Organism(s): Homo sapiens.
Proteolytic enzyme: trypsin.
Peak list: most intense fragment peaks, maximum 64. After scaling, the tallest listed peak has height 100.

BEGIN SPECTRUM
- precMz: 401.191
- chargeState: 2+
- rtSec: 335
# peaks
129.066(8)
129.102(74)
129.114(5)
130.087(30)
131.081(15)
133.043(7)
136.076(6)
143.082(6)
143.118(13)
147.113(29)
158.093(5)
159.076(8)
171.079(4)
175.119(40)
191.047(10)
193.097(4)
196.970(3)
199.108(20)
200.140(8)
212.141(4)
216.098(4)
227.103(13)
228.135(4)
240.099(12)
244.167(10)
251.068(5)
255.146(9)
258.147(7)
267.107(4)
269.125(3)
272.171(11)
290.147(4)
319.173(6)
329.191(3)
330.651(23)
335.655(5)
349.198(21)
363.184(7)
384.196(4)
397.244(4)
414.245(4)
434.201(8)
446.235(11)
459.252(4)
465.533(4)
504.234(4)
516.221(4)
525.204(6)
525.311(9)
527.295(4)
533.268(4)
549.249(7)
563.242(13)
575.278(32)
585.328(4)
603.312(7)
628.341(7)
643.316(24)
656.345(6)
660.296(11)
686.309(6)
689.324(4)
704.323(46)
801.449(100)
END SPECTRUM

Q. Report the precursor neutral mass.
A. In daltons, 800.367, from (m/z − 1.00728) × 2.

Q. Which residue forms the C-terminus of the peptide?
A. R = arginine.

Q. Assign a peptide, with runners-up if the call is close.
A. PEESSPR [secure, 98%]

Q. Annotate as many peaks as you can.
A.
mz,ion
129.11,Imm-R
158.09,y1-NH3
175.12,y1
199.11,a2
227.10,b2
255.15,y2-NH3
272.17,y2
446.24,y4
575.28,y5
686.31,y6-H2O
704.32,y6
Probably mixed in: AAPEDSGR, 2+, precursor 401.69. Ions: b2 143.08, y3 319.17, y4 434.20, y5 563.24, y6 660.30